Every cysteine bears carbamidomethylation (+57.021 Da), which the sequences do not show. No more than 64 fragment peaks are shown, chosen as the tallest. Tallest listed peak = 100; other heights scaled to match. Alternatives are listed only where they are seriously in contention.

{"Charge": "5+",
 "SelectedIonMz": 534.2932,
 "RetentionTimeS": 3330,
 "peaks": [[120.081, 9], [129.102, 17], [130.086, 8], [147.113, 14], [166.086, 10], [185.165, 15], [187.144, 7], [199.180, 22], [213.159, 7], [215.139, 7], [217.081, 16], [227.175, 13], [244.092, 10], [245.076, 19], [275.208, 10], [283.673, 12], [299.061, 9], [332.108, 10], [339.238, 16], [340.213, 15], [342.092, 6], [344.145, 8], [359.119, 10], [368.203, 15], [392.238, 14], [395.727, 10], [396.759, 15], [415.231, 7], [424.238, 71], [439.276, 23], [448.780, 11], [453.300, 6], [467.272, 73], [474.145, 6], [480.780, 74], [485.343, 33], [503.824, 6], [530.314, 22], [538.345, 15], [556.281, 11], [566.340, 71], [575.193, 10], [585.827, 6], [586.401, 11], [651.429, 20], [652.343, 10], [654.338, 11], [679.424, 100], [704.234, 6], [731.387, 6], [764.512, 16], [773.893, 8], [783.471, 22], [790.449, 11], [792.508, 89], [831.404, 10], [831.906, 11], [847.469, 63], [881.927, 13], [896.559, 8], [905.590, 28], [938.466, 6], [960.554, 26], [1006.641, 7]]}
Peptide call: RPNVVLLLTDDQDEVLGGM(ox)TPLKK
Confidence: confident
Next best: nothing close
Mods: oxidation on M19; Molecular formula: C116H199N31O38S; Share of listed intensity explained: 93%; Taxon: Homo sapiens; Residues the ladder does not order: R1-N3, D11-Q12, D13-E14, G18-T20, P21-L22
Peak assignments: 129.102 -> y1-H2O; 130.086 -> y1-NH3; 147.113 -> y1; 185.165 -> int(VL-CO); 187.144 -> int(LT-CO); 199.180 -> int(LL-CO); 213.159 -> int(VL); 215.139 -> int(LT); 217.081 -> int(TD); 227.175 -> int(LL); 244.092 -> int(DQ); 245.076 -> int(DE); 275.208 -> y2; 283.673 -> b5^2; 332.108 -> int(TDD); 339.238 -> int(PLK); 340.213 -> b6^2; 344.145 -> int(DEV); 359.119 -> int(DDQ); 368.203 -> b3; 392.238 -> y8-CH4SO^2; 395.727 -> y7^2; 396.759 -> b7^2; 415.231 -> y8-H2O^2; 424.238 -> y8^2; 439.276 -> a4; 448.780 -> y9-CH4SO^2; 453.300 -> b8^2; 467.272 -> b4; 474.145 -> int(DDQD); 480.780 -> y9^2; 485.343 -> y4; 503.824 -> b9^2; 530.314 -> y10^2; 538.345 -> a5; 566.340 -> b5; 585.827 -> y11-H2O^2; 651.429 -> a6; 652.343 -> y12^2; 679.424 -> b6; 731.387 -> b13-H2O^2; 764.512 -> a7; 773.893 -> y14^2; 783.471 -> y8-CH4SO; 790.449 -> y7; 792.508 -> b7; 831.404 -> y15^2; 831.906 -> y15^2+i; 847.469 -> y8; 881.927 -> y16^2; 896.559 -> y9-CH4SO; 905.590 -> b8; 938.466 -> y17^2; 960.554 -> y9; 1006.641 -> b9

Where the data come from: Sample origin: Homo sapiens. Proteins were subjected to digestion with trypsin. Fragmentation: HCD.